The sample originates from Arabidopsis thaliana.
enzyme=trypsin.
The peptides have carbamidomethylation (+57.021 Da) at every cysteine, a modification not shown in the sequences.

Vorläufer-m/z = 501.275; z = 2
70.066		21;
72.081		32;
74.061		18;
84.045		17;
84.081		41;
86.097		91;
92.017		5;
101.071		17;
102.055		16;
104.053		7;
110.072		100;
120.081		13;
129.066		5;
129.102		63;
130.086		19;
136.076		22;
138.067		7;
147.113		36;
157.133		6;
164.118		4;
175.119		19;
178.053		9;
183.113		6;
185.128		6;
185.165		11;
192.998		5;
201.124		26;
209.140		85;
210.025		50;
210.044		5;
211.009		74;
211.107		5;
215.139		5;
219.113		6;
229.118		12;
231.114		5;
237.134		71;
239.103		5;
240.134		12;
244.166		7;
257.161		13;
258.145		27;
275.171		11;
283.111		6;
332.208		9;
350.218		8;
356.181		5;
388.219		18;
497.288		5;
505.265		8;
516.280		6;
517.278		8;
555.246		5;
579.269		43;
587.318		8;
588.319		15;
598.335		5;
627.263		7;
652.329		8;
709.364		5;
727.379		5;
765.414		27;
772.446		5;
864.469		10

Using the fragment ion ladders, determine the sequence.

Since the precursor at m/z 501.275 has charge 2+, its neutral mass is 1000.535 Da.

y series (read from the C-terminus; start 19.018, water plus a proton):
y1 147.113: +128.095 = K
y2 275.171: +128.058 = Q
y4 505.265: +230.094 = tentatively E + T, or M + V, order unknown
y5 652.329: +147.064 = F
y6 765.414: +113.085 = L/I
Step from the final y ion to the whole peptide (MH+): 236.13 = tentatively H + V, order unknown

Take a proton (1.007) as the start and read the b series from the N-terminus:
b2 237.134: +236.127 = tentatively H + V, order unknown
b3 350.218: +113.084 = L/I
b4 497.288: +147.070 = F
b5 598.335: +101.047 = T
b6 727.379: +129.044 = E
MH+ less water exceeds the last b ion by 256.15, corresponding to tentatively K + Q, order unknown

These steps get as far as [236.127]LFTEQK, leaving the gaps open. Each L may be isoleucine.

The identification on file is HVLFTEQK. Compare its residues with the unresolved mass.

HV accounts for the 236.127 gap (calc. 236.127).
Total: 1000.534 Da calculated, 1000.535 Da from the precursor.

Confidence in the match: 99%
Fragment matches:
  147.113 y1
  275.171 y2
  505.265 y4
  652.329 y5
  765.414 y6
  237.134 b2
  350.218 b3
  497.288 b4
  598.335 b5
  727.379 b6
  129.102 y1-H2O
  130.086 y1-NH3
  257.161 y2-H2O
  258.145 y2-NH3
  332.208 b3-H2O
  709.364 b6-H2O
  209.140 a2
  72.081 immonium V
  74.061 immonium T
  84.045 immonium E-H2O
  84.081 immonium K-NH3
  86.097 immonium L/I
  101.071 immonium Q
  102.055 immonium E
  110.072 immonium H
  120.081 immonium F